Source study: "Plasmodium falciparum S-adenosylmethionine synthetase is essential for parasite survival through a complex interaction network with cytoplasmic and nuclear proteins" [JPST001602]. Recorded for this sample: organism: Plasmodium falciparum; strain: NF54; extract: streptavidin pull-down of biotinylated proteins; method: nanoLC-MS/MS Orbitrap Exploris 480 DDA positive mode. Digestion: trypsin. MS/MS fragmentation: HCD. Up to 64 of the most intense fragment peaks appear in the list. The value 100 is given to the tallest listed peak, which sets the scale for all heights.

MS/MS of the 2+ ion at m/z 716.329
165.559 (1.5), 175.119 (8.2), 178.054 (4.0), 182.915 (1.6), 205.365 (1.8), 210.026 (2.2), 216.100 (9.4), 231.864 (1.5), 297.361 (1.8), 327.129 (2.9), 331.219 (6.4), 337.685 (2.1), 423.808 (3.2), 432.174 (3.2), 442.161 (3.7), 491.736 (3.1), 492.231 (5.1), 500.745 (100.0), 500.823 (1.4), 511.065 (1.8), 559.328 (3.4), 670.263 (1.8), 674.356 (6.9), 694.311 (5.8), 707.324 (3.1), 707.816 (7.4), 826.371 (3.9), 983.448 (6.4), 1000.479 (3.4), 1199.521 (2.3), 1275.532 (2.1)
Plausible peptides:
  TNTDPNDDVERR - secure
Mods: none
Formula: C55H90N20O25
Theoretical neutral mass: 1430.6386 Da
Explained intensity: 81%
Peptide ends: one end was not made by the enzyme
Residues the ladder does not order: T1-N2, T3-D4, P5-D7, V9-E10
Fragment matches:
165.559 (1.5) ?, 175.119 (8.2) y_1, 178.054 (4.0) ?, 182.915 (1.6) ?, 205.365 (1.8) ?, 210.026 (2.2) ?, 216.100 (9.4) b_2, 231.864 (1.5) ?, 297.361 (1.8) ?, 327.129 (2.9) DPN internal, 331.219 (6.4) y_2, 337.685 (2.1) ?, 423.808 (3.2) ?, 432.174 (3.2) b_4, 442.161 (3.7) ?, 491.736 (3.1) y_8-H2O 2+, 492.231 (5.1) y_8-NH3 2+, 500.745 (100.0) y_8 2+, 500.823 (1.4) ?, 511.065 (1.8) ?, 559.328 (3.4) y_4, 670.263 (1.8) ?, 674.356 (6.9) y_5, 694.311 (5.8) ?, 707.324 (3.1) p-H2O 2+, 707.816 (7.4) p-NH3 2+, 826.371 (3.9) ?, 983.448 (6.4) y_8-NH3, 1000.479 (3.4) y_8, 1199.521 (2.3) y_10-NH3, 1275.532 (2.1) ?